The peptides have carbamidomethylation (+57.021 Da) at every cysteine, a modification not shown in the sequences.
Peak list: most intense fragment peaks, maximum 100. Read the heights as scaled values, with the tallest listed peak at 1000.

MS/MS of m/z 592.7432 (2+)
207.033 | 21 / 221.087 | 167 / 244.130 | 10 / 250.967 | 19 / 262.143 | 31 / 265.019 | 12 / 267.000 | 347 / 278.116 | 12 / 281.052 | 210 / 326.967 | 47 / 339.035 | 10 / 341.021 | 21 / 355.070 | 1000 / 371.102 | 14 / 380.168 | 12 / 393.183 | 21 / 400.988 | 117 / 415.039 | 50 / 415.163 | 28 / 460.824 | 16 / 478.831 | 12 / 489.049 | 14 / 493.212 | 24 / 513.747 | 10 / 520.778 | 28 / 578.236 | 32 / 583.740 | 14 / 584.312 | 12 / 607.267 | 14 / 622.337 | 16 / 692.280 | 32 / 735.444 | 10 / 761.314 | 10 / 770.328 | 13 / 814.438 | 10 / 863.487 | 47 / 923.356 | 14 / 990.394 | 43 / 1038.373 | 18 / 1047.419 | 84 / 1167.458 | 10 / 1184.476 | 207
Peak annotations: 244.130 is y2-18, 262.143 is y2, 493.212 is y4, 578.236 is b5, 583.740 is p-18^2+, 692.280 is b6, 770.328 is y6, 923.356 is b8, 990.394 is y8, 1038.373 is b9, 1047.419 is y9, 1184.476 is p
Candidates, best first:
* HGGYYNCADK 90%
Mods: only the fixed ones
Calculated monoisotopic mass: 1183.4717 Da
Explained intensity: 18%
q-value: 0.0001
Observed mass: 1183.472 Da
Residues the ladder does not order: G3-Y4, C7-A8

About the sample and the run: Sample organism: Oncorhynchus mykiss. Conditions of this sample: material: posterior intestinal mucosa; treatment: mock exposure (sterile tryptic soya broth); time: 3 days post exposure; extract: FASP tryptic digest. Proteins were subjected to digestion with trypsin. The spectra were recorded on TripleTOF 5600.